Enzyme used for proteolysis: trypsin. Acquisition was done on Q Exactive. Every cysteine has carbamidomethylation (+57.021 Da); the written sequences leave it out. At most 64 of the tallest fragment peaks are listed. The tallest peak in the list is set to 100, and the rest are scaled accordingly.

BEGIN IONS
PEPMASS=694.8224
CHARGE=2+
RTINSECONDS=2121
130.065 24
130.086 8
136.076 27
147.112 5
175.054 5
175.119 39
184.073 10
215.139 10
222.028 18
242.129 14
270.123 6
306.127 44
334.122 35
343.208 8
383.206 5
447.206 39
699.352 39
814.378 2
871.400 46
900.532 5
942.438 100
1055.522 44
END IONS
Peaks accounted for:
942.438 y10
871.400 y9
1055.522 y11
306.127 a2
175.119 y1
699.352 y7
447.206 b3
334.122 b2
343.208 y3
270.123 b2-CH4SO
383.206 b3-CH4SO
814.378 y8
First choice: M(ox)WIAGDGGNQPAR
Confidence: very strong, 98%
Mods: oxidation on M1
Monoisotopic mass: 1387.6303 Da
Precursor mass error: -0.0 ppm
Intensity explained: 76%
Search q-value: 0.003
Measured neutral mass: 1387.630 Da